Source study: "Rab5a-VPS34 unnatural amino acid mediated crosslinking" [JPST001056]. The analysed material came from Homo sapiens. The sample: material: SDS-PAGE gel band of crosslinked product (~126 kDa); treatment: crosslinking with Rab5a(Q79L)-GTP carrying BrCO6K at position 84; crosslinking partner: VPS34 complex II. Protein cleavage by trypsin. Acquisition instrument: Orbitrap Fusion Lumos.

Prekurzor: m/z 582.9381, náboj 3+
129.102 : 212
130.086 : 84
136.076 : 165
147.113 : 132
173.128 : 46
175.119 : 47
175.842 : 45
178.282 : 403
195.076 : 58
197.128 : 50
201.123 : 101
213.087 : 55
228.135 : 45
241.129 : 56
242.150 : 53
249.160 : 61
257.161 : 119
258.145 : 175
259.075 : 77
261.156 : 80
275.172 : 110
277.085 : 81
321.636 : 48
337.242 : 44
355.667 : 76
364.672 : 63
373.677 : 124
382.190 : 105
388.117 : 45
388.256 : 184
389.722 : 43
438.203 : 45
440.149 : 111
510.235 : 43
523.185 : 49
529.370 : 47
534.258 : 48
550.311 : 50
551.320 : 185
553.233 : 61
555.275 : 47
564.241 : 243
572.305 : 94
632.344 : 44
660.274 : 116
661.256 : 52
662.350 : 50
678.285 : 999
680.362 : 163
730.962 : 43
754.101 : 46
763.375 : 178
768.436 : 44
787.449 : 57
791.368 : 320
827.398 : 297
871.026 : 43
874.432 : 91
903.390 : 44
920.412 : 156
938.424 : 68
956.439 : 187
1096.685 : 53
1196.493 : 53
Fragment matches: 147.113 [y1+], 275.172 [y2+], 388.256 [y3+], 551.320 [y4+], 680.362 [y5+], 827.398 [y6+], 956.439 [y7+], 564.241 [b4+], 678.285 [b5+], 791.368 [b6+], 920.412 [b7+], 1196.493 [b9+], 129.102 [y1-H2O+], 130.086 [y1-NH3+], 257.161 [y2-H2O+], 258.145 [y2-NH3+], 662.350 [y5-H2O+], 938.424 [y7-H2O+], 660.274 [b5-H2O+], 661.256 [b5-NH3+], 903.390 [b7-NH3+], 763.375 [a6+], 228.135 [int. NL], 242.150 [int. LQ], 259.075 [int. EM(+15.99)-H2O], 277.085 [int. EM(+15.99)], 440.149 [int. M(+15.99)EY], 534.258 [int. EYLQ], 553.233 [int. M(+15.99)EYL], 136.076 [imm(Y)]
What it could be: {"ERYDNLEM(+15.99)EYLQK": "confident"}
Mods: oxidation on M8; Intensity explained: 67%; Bond coverage: 9 of 12; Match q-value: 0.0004; Protein: Nuclear pore complex protein Nup133 (NUP133, Q8WUM0); Residues: 830-842; Organism: Homo sapiens; Neutral mass: 1745.792 Da; Order not fixed by the main ion series: E1-D4